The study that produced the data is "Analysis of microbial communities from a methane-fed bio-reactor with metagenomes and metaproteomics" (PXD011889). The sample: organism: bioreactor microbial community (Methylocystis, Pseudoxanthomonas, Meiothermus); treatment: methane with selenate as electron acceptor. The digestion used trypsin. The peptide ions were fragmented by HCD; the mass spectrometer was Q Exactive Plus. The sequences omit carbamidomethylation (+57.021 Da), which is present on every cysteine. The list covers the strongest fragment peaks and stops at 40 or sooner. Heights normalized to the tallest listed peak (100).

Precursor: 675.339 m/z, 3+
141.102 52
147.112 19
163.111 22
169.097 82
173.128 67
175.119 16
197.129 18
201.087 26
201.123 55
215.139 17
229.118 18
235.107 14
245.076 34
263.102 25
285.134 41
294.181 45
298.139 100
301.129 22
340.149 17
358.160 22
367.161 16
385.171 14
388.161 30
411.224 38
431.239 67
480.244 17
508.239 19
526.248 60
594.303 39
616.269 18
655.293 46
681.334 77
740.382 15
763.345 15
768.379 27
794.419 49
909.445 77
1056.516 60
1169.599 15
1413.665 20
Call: LSPAELDELFDLSYHFK, very high
PTMs: none
Calculated mass: 2022.9939 Da
Share of listed intensity explained: 87%
Observed mass: 2022.995 Da
Stretches of unproven order: L1-S2, P3-L6, D7-E8
Assignments: internal-PA-28 (141.102); y1 (147.112); internal-PA (169.097); a2 (173.128); internal-AE (201.087); b2 (201.123); internal-LD (229.118); internal-FD-28 (235.107); internal-DE (245.076); internal-FD (263.102); internal-HF (285.134); y2 (294.181); internal-PAE (298.139); internal-YH (301.129); internal-ELD-18 (340.149); internal-ELD (358.160); internal-SPAE (385.171); internal-SYH (388.161); internal-PAEL (411.224); y3 (431.239); b5-18 (480.244); internal-PAELD (526.248); y4 (594.303); internal-PAELDE (655.293); y5 (681.334); y6 (794.419); y7 (909.445); y8 (1056.516); y9 (1169.599); y11 (1413.665)